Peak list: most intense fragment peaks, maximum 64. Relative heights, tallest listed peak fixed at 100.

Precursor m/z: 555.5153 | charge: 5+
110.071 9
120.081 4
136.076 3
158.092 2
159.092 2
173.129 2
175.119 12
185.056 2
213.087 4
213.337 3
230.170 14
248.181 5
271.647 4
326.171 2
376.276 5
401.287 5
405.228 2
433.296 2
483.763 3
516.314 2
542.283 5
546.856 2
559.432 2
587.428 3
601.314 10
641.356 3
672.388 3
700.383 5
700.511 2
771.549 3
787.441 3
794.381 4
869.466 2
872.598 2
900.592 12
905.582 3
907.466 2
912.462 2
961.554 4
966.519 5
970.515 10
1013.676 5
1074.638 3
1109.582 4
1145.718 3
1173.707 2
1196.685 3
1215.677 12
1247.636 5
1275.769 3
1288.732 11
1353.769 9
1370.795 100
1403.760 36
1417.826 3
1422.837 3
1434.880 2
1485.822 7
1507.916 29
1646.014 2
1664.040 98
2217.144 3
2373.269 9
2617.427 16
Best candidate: (+229.16)-K(+229.16)IAELC(+57.02)DDPK(+229.16)ERDDILR
Confidence: 99%
PTMs: a TMT 6/10/11-plex tag on the N-terminus, a TMT 6/10/11-plex tag on K1, carbamidomethylation on C6 and a TMT 6/10/11-plex tag on K10
Formula: C111[13C]12H208N29[15N]3O37S
Precursor error: -0.4 ppm
Matched intensity: 48%
From protein: Vinculin (VCL, P18206)
Residues: 417-433
Species: Homo sapiens
Measured neutral mass: 2772.540 Da
Residues whose order the peaks leave open: P9-E11, R12-D13
Matched peaks:
- 158.092: y1-NH3
- 175.119: y1
- 213.087: int. DP
- 230.170: cleaved tag
- 401.287: y3
- 516.314: y4
- 559.432: a1
- 587.428: b1
- 700.511: b2
- 771.549: b3
- 787.441: y6
- 872.598: a4
- 900.592: b4
- 970.515: int. PK(+229.16)ERDD
- 1013.676: b5
- 1145.718: a6
- 1173.707: b6
- 1288.732: b7
- 1353.769: y9-NH3
- 1370.795: y9
- 1403.760: b8
- 1485.822: y10
- 2373.269: b14

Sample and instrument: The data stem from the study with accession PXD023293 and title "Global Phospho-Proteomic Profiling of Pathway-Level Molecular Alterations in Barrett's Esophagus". Sample species: Homo sapiens. The sample: material: esophageal biopsy; multiplexed: Barrett's esophagus, paired adjacent normal and non-Barrett's control biopsies. Digestion of the proteins employed trypsin. Acquired on Q Exactive HF-X. Processing: isotope clusters collapsed and converted to charge 1; other peaks left as measured.